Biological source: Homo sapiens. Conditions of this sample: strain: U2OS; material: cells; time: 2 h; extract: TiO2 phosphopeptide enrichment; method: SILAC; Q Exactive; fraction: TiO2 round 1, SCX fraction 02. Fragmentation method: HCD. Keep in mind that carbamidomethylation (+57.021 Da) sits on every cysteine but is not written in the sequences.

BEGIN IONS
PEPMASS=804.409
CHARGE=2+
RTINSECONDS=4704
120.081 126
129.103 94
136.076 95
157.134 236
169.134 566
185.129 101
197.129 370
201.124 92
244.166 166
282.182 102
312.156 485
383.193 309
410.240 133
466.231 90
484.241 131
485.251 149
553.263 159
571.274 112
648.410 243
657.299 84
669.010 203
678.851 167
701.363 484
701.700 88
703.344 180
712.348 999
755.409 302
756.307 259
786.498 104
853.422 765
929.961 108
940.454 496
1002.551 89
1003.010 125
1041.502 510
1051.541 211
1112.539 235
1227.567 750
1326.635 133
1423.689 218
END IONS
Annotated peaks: 485.25 y3 +FYR; 657.30 y5 +GD; 853.42 y7 +PV; 940.45 y8 +S; 1041.50 y9 +T; 1112.54 y10 +A; 1227.57 y11 +D; 1326.64 y12 +V; 1423.69 y13 +P; 712.35 y13++; 185.13 b2 +AI; 282.18 b3 +P; 703.34 y13-H2O++; 157.13 a2; 169.13 int. PV-CO; 197.13 int. PV; 312.16 int. PVD; 383.19 int. PVDA; 484.24 int. PVDAT; 571.27 int. PVDATS; 120.08 imm F; 136.08 imm Y
Candidate: AIPVDATSPVGDFYR
Conf.: 99%
Lower-ranked matches: none
Molecular formula: C73H110N18O23; Calculated monoisotopic mass: 1606.7991 Da; Backbone bonds with an ion: 9 of 14; Taxon: Homo sapiens; Precursor neutral mass: 1606.803 Da; Order not shown by the fragments: A1-I2, P9-V10, G11-D12, F13-R15